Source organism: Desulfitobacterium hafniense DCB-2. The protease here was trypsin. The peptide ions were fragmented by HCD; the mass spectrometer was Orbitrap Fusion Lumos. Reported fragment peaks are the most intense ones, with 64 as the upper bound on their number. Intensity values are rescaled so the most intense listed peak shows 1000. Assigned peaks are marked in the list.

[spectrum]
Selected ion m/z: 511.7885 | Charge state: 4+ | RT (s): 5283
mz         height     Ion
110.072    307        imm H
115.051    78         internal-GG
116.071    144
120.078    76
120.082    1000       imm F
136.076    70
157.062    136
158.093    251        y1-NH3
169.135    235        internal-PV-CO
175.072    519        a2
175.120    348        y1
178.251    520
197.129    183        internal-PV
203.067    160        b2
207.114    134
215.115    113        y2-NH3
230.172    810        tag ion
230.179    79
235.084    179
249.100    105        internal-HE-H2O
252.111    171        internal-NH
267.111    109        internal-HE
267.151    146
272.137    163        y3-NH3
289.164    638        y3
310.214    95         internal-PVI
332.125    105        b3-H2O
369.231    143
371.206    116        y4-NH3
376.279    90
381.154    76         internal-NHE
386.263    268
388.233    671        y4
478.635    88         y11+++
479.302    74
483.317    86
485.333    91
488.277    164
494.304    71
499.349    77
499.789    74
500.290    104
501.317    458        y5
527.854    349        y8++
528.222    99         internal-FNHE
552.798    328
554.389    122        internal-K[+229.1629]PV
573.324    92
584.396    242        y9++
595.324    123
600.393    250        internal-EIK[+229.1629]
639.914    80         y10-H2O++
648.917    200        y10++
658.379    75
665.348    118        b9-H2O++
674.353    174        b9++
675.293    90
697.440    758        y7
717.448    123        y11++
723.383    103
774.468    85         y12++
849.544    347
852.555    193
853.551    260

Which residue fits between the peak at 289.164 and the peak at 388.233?
Spacing 99.069 -> valine (V), residue mass 99.068.

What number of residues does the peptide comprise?
16 residues.

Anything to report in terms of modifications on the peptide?
Yes. Reportable: a TMT 6/10/11-plex tag on K9.

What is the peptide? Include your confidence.
DSFFNHEIK[+229.1629]PVIVGGR [99%]

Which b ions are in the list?
b2 and b9.

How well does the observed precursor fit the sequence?
That is an error of +7.1 ppm, since the calculated m/z is 511.7849.